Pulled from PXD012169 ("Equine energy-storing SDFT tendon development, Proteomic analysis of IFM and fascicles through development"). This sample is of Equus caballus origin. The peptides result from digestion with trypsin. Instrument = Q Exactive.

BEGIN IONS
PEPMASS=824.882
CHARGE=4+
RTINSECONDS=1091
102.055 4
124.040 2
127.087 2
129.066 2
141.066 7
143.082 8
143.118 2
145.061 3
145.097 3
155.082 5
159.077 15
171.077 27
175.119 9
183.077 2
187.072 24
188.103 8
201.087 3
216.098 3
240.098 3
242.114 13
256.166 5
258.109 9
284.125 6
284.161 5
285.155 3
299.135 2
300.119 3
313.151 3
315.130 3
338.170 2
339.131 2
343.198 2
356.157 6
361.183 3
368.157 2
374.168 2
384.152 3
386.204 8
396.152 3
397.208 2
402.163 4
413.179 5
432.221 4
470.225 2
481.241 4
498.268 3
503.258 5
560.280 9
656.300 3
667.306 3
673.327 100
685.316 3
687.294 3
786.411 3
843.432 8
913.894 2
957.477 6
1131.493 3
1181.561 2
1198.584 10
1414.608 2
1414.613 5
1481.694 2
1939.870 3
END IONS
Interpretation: GEAGSP(ox)GIP(ox)GAKGEDGKDGSP(ox)GEP(ox)GANGLP(ox)GAAGER
Confidence: 40%
Neutral mass: 3295.499 Da
Peak assignments: 102.055 = E immonium; 129.066 = AG internal; 143.082 = AA internal; 145.061 = GS internal; 159.077 = a2; 171.077 = P(ox)G internal; 175.119 = y1; 183.077 = EA-H2O internal; 187.072 = b2; 201.087 = EA internal; 216.098 = AGS internal; 240.098 = b3-H2O; 242.114 = P(ox)GA internal; 258.109 = b3; 284.161 = P(ox)GI internal; 285.155 = NGL internal; 300.119 = P(ox)GE internal; 313.151 = P(ox)GAA internal; 315.130 = b4; 356.157 = P(ox)GAN internal; 361.183 = y3; 374.168 = a5; 384.152 = b5-H2O; 386.204 = AKGE internal; 397.208 = P(ox)GIP(ox) internal; 402.163 = b5; 413.179 = P(ox)GANG internal; 432.221 = y4; 503.258 = y5; 560.280 = y6; 656.300 = y7-NH3; 667.306 = b8-H2O; 673.327 = y7; 685.316 = b8; 786.411 = y8; 843.432 = y9; 957.477 = y10; 1181.561 = y13-NH3; 1198.584 = y13